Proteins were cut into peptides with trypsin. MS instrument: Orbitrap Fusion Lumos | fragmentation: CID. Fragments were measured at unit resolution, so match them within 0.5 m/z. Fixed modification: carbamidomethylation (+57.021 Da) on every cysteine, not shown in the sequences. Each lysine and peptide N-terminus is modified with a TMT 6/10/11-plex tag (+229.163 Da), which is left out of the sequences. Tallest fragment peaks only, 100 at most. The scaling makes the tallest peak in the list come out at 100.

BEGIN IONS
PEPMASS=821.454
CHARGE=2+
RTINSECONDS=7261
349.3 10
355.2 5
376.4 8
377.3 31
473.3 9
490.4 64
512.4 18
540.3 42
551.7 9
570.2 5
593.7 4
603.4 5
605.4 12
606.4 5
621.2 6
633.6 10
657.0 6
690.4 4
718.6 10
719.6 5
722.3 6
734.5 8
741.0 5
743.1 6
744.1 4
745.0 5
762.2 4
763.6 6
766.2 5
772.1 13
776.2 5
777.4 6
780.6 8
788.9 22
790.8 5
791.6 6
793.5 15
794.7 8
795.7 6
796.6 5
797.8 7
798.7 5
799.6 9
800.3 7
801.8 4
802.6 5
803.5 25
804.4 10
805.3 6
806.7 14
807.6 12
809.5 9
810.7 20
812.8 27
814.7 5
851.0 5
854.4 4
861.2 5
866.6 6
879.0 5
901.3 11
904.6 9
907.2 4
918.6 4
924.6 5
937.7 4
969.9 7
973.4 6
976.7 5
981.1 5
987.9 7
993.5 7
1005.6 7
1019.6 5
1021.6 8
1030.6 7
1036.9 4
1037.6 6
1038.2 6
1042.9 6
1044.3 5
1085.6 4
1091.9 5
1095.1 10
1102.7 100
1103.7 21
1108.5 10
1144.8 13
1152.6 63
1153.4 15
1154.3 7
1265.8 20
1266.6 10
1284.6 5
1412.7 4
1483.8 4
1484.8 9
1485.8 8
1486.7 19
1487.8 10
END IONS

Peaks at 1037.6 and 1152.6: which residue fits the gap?
A residue mass of 115.0, that of aspartate (D), matches the observed gap of 115.0.

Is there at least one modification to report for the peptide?
None.

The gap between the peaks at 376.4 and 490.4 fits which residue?
Subtraction gives 114.0, which matches the residue mass of asparagine (N) (114.0).

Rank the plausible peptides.
FYPWTIDNK (0.99)

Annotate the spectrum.
376.4,y1
490.4,y2
605.4,y3
718.6,y4
1005.6,y6
1102.7,y7
1265.8,y8
633.6,y8²⁺
377.3,b1
540.3,b2
924.6,b5
1037.6,b6
1152.6,b7
473.3,y2-NH3
1085.6,y7-NH3
1019.6,b6-H2O
349.3,a1
512.4,a2
812.8,precursor-H2O²⁺
606.4,y3+i
719.6,y4+i
1103.7,y7+i
1153.4,b7+i

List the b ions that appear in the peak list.
b1, b2, b5, b6 and b7.

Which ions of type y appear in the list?
y1, y2, y3, y4, y6, y7 and y8.